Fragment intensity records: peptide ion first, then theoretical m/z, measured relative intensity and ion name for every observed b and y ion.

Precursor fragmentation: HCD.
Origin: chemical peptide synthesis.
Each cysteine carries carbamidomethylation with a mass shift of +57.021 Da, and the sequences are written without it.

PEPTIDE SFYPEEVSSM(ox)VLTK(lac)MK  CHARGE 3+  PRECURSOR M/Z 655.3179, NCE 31
<147.113, 882> (y1)
<235.108, 999> (b2)
<278.153, 520> (y2)
<346.704, 39> (y5++)
<396.238, 82> (y6++)
<398.171, 153> (b3)
<469.756, 42> (y7++)
<478.269, 594> (y3)
<495.224, 207> (b4)
<513.272, 33> (y8++)
<579.317, 929> (y4)
<606.322, 54> (y10++)
<624.266, 31> (b5)
<692.401, 813> (y5)
<753.309, 145> (b6)
<783.891, 224> (y13++)
<791.470, 557> (y6)
<852.377, 22> (b7)
<865.423, 73> (y14++)
<909.420, 10> (b15++)
<938.505, 147> (y7)
<1025.537, 77> (y8)
<1112.569, 456> (y9)
<1211.637, 208> (y10)

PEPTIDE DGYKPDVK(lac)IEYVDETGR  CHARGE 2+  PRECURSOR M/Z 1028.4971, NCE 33
<175.119, 124> (y1)
<232.140, 69> (y2)
<333.188, 120> (y3)
<336.119, 62> (b3)
<462.231, 319> (y4)
<561.267, 49> (b5)
<577.258, 65> (y5)
<676.326, 29> (y6)
<796.894, 41> (y13++)
<839.389, 176> (y7)
<860.941, 92> (y14++)
<968.432, 188> (y8)
<975.478, 25> (b8)
<1081.516, 230> (y9)
<1281.632, 293> (y10)
<1380.701, 259> (y11)
<1495.728, 80> (y12)
<1592.780, 999> (y13)
<1594.764, 247> (b13)

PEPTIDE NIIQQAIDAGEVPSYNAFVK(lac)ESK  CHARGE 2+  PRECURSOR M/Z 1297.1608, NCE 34
<147.113, 58> (y1)
<228.134, 783> (b2)
<234.145, 171> (y2)
<341.218, 356> (b3)
<363.187, 145> (y3)
<469.277, 150> (b4)
<563.304, 581> (y4)
<597.336, 110> (b5)
<662.372, 323> (y5)
<668.373, 421> (b6)
<781.457, 107> (b7)
<809.440, 234> (y6)
<880.477, 160> (y7)
<896.484, 66> (b8)
<994.520, 138> (y8)
<1157.584, 159> (y9)
<1244.616, 66> (y10)
<1341.668, 999> (y11)
<1440.737, 179> (y12)
<1626.801, 171> (y14)
<1697.838, 83> (y15)
<1812.865, 95> (y16)

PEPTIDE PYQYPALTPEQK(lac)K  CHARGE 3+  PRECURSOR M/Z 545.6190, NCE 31
<147.113, 620> (y1)
<261.123, 237> (b2)
<347.229, 189> (y2)
<351.195, 643> (y5++)
<389.182, 402> (b3)
<401.719, 64> (y6++)
<458.261, 319> (y7++)
<475.287, 146> (y3)
<542.306, 43> (y9++)
<552.245, 409> (b4)
<604.330, 153> (y4)
<649.298, 38> (b5)
<701.383, 999> (y5)
<720.335, 426> (b6)
<744.872, 12> (b12++)
<802.430, 110> (y6)
<833.419, 148> (b7)
<915.515, 36> (y7)
<1083.604, 12> (y9)

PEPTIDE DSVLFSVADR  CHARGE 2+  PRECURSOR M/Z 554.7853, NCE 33
<175.119, 329> (y1)
<203.066, 157> (b2)
<302.135, 285> (b3)
<361.183, 84> (y3)
<415.219, 40> (b4)
<460.251, 112> (y4)
<547.283, 541> (y5)
<694.352, 999> (y6)
<807.436, 699> (y7)
<906.504, 81> (y8)

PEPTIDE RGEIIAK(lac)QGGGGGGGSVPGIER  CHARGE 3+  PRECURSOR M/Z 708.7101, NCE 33
<175.119, 112> (y1)
<286.164, 192> (y5++)
<304.162, 57> (y2)
<343.172, 58> (b3)
<417.246, 15> (y3)
<420.751, 50> (b7++)
<456.257, 105> (b4)
<474.267, 100> (y4)
<484.780, 7> (b8++)
<513.291, 71> (b9++)
<541.801, 13> (b10++)
<569.341, 269> (b5)
<571.320, 999> (y5)
<598.823, 12> (b12++)
<627.333, 10> (b13++)
<640.378, 387> (b6)
<670.388, 96> (y6)
<757.420, 107> (y7)
<814.442, 145> (y8)
<840.494, 365> (b7)
<871.463, 206> (y9)
<928.485, 228> (y10)
<968.552, 193> (b8)
<985.506, 176> (y11)
<1025.574, 98> (b9)
<1042.528, 166> (y12)
<1082.595, 77> (b10)
<1099.549, 159> (y13)
<1139.617, 72> (b11)
<1156.571, 384> (y14)
<1196.638, 37> (b12)
<1253.660, 18> (b13)
<1284.629, 100> (y15)
<1310.681, 10> (b14)
<1454.735, 19> (b16)
<1553.803, 32> (b17)
<1555.782, 9> (y17)

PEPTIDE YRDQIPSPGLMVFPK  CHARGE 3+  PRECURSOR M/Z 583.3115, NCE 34
<147.113, 283> (y1)
<244.166, 498> (y2)
<282.132, 60> (b4++)
<311.175, 146> (y5++)
<320.172, 57> (b2)
<391.234, 447> (y3)
<435.199, 261> (b3)
<444.754, 408> (y8++)
<490.302, 82> (y4)
<563.257, 999> (b4)
<564.296, 101> (b10++)
<621.343, 171> (y5)
<676.341, 987> (b5)
<734.427, 98> (y6)
<791.448, 368> (y7)
<860.426, 288> (b7)
<888.501, 525> (y8)
<975.533, 91> (y9)
<1014.500, 95> (b9)
<1072.586, 171> (y10)

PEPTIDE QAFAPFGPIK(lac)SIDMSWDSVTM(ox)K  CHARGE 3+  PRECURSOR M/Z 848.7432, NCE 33
<147.113, 482> (y1)
<200.103, 464> (b2)
<294.148, 404> (y2)
<347.171, 878> (b3)
<395.196, 999> (y3)
<418.208, 469> (b4)
<494.264, 126> (y4)
<515.261, 127> (b5)
<565.306, 78> (b10++)
<581.296, 613> (y5)
<662.330, 164> (b6)
<696.323, 630> (y6)
<719.351, 587> (b7)
<882.403, 601> (y7)
<929.488, 459> (b9)
<969.435, 702> (y8)
<1100.475, 380> (y9)
<1129.604, 126> (b10)
<1215.502, 619> (y10)
<1328.586, 171> (y11)
<1415.618, 365> (y12)
<1615.734, 118> (y13)

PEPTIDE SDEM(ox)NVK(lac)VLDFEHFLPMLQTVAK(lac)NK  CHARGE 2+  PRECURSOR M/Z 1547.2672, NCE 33
<261.156, 679> (y2)
<461.272, 810> (y3)
<479.144, 338> (b4)
<532.309, 999> (y4)
<692.256, 477> (b6)
<973.568, 283> (y8)
<1201.643, 886> (y19++)
<1201.661, 886> (y10)

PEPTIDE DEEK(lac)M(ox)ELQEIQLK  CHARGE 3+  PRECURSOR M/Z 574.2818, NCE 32
<147.113, 205> (y1)
<245.077, 161> (b2)
<260.197, 103> (y2)
<287.621, 13> (b4++)
<361.139, 60> (b5++)
<374.119, 30> (b3)
<379.724, 7> (y6++)
<388.255, 59> (y3)
<425.660, 40> (b6++)
<436.266, 4> (y7++)
<501.340, 116> (y4)
<574.305, 999> (y9++)
<610.753, 2> (b9++)
<630.382, 243> (y5)
<667.295, 4> (b10++)
<674.363, 3> (y10++)
<721.271, 83> (b5)
<758.441, 252> (y6)
<803.406, 8> (y12++)
<850.313, 130> (b6)
<871.525, 44> (y7)
<1000.567, 25> (y8)
<1091.456, 7> (b8)

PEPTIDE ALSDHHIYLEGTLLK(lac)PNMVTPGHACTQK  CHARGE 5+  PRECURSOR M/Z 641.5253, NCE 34
<147.113, 169> (y1)
<185.128, 159> (b2)
<272.160, 97> (b3)
<275.171, 64> (y2)
<313.156, 28> (b8+++)
<331.156, 17> (b6++)
<376.219, 95> (y3)
<387.187, 42> (b4)
<387.698, 28> (b7++)
<401.187, 111> (y7++)
<469.230, 296> (b8++)
<524.246, 57> (b5)
<525.772, 339> (b9++)
<590.293, 699> (b10++)
<607.287, 66> (y5)
<618.804, 565> (b11++)
<669.328, 999> (b12++)
<725.870, 343> (b13++)
<774.389, 548> (b7)
<782.412, 207> (b14++)
<801.367, 193> (y7)
<937.453, 500> (b8)
<1050.537, 405> (b9)
<1179.579, 241> (b10)
<1236.601, 131> (b11)
<1337.648, 216> (b12)
<1450.733, 104> (b13)
<1563.817, 109> (b14)

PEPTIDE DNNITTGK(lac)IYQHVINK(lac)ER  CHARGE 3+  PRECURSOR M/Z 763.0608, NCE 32
<175.119, 175> (y1)
<230.077, 999> (b2)
<304.162, 33> (y2)
<344.120, 663> (b3)
<457.204, 160> (b4)
<484.270, 104> (y7++)
<504.278, 181> (y3)
<558.252, 70> (b5)
<618.321, 248> (y4)
<629.831, 157> (y9++)
<686.373, 144> (y10++)
<731.405, 219> (y5)
<786.431, 78> (y11++)
<814.941, 270> (y12++)
<830.473, 204> (y6)
<865.465, 353> (y13++)
<915.989, 865> (y14++)
<967.532, 158> (y7)
<972.531, 116> (y15++)
<1029.553, 10> (y16++)
<1086.574, 19> (y17++)
<1095.591, 161> (y8)
<1258.654, 442> (y9)
<1371.738, 47> (y10)

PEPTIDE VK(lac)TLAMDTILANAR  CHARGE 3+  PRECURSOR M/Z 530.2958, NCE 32
<175.119, 189> (y1)
<180.603, 1> (y3++)
<201.123, 24> (b3++)
<246.156, 41> (y2)
<272.664, 32> (y5++)
<300.192, 122> (b2)
<358.704, 16> (b6++)
<360.199, 206> (y3)
<401.239, 85> (b3)
<431.236, 653> (y4)
<466.742, 34> (b8++)
<514.324, 97> (b4)
<523.284, 6> (b9++)
<544.320, 999> (y5)
<579.826, 8> (b10++)
<585.361, 197> (b5)
<615.344, 7> (b11++)
<657.404, 141> (y6)
<672.366, 11> (b12++)
<716.401, 48> (b6)
<758.452, 52> (y7)
<831.428, 68> (b7)
<873.479, 37> (y8)
<932.476, 57> (b8)
<1004.519, 4> (y9)
<1045.560, 3> (b9)
<1075.556, 2> (y10)

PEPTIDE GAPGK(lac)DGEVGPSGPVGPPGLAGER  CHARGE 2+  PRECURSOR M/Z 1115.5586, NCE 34
<129.066, 69> (b2)
<175.119, 999> (y1)
<226.119, 155> (b3)
<283.140, 423> (b4)
<483.256, 348> (b5)
<598.283, 472> (b6)
<1278.596, 144> (b14)